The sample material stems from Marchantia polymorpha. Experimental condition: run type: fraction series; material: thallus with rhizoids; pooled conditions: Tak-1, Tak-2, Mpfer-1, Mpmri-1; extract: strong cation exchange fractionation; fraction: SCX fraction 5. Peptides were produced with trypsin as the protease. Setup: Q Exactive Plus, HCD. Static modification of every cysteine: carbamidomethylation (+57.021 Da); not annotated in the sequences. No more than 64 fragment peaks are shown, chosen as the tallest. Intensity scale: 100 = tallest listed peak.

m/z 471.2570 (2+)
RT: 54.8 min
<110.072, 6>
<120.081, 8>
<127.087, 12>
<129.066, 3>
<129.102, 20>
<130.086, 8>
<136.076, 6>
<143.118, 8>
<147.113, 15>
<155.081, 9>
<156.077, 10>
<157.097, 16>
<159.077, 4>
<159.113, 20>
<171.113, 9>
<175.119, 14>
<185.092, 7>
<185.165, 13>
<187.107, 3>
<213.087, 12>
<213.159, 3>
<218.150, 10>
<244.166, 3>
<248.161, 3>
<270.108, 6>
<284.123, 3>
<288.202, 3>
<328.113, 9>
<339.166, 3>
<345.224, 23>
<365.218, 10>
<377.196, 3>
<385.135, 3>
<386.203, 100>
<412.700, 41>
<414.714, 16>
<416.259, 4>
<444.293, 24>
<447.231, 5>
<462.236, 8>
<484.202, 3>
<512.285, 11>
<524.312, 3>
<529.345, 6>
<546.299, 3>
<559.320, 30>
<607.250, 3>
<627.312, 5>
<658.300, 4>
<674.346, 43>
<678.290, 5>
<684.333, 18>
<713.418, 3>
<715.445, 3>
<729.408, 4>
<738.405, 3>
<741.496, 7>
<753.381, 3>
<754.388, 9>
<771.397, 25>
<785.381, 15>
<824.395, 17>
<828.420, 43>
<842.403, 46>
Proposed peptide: LGPDDVGLR, probability 0.99
Chemical formula: C40H68N12O14
Intensity explained: 50%
Bond coverage: 8 of 8
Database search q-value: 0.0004
Organism: Marchantia polymorpha
Neutral mass: 940.499 Da
Residues whose order the peaks leave open: none
Explained peaks:
ion	m/z
y1	175.119
y2	288.202
y3	345.224
y4	444.293
y5	559.320
y6	674.346
y7	771.397
y7^2	386.203
y8	828.420
y8^2	414.714
b2	171.113
y7-H2O^2	377.196
a2	143.118
internal GP-CO	127.087
internal GP	155.081
internal PD-CO	185.092
internal PD	213.087
internal GPD	270.108
internal PDD	328.113
internal GPDD	385.135
internal PDDVG	484.202
Probable co-eluting peptide: VGTGDFFAK (2+), giving y1 147.113, b2 157.097, y2 218.150, y3 365.218, y4 512.285, y5 627.312, y6 684.333, y7 785.381, y8 842.403